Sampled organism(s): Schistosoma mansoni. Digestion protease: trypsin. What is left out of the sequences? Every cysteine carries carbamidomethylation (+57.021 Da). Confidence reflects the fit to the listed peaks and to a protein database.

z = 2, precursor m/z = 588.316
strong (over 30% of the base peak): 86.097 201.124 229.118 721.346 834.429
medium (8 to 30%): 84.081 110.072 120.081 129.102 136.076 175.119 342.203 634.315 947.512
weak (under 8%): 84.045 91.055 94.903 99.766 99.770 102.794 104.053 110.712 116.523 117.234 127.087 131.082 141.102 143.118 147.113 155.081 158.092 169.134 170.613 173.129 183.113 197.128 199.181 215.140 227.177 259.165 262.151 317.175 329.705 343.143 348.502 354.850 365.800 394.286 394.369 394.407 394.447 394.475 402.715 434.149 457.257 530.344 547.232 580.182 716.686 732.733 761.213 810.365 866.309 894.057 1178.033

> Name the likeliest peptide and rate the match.
1) DLILSCWIR [99%]

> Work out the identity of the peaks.
86.097: imm L/I | 158.092: y1-NH3 | 175.119: y1 | 199.181: internal LI-CO | 201.124: a2 | 227.177: internal LI | 229.118: b2 | 342.203: b3 | 434.149: internal SCW | 457.257: y3-NH3 | 547.232: internal LSCW | 634.315: y4 | 721.346: y5 | 834.429: y6 | 947.512: y7

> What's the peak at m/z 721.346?
That's y5 at m/z 721.346, in other words the last 5 residues (SCWIR), charge 1+.

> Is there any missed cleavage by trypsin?
Zero missed sites.

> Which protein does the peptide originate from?
Bravo_FIGEY domain-containing protein (A0A5K4ELB7), residues 683 to 691 (other genes whose proteins hold it: 1).